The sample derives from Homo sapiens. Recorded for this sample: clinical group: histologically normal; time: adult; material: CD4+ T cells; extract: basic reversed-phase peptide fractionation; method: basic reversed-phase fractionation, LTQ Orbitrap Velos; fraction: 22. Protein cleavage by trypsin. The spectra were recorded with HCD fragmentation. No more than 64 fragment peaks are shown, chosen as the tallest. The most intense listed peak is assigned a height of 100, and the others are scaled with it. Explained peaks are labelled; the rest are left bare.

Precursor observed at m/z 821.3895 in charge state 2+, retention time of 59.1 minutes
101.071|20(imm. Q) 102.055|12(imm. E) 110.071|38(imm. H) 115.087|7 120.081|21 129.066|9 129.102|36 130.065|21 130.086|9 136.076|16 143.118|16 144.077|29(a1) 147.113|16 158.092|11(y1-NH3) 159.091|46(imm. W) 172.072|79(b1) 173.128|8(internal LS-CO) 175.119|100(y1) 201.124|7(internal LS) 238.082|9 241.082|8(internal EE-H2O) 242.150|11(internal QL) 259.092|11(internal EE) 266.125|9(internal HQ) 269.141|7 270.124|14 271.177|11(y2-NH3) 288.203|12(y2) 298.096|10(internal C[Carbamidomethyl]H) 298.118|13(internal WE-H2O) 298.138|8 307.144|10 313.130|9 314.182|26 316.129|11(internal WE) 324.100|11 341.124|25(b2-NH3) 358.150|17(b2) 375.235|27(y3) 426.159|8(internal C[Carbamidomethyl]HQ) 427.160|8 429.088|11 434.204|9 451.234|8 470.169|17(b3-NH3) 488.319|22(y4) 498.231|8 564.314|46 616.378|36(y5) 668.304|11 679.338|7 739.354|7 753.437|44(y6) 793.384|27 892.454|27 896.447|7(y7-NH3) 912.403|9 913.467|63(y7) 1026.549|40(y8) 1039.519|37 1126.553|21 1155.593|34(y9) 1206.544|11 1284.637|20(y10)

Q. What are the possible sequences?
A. [Carbamyl]-QWEELC[Carbamidomethyl]HQLSLR
Match probability: 99%
Not ruled out: none

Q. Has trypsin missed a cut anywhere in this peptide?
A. None.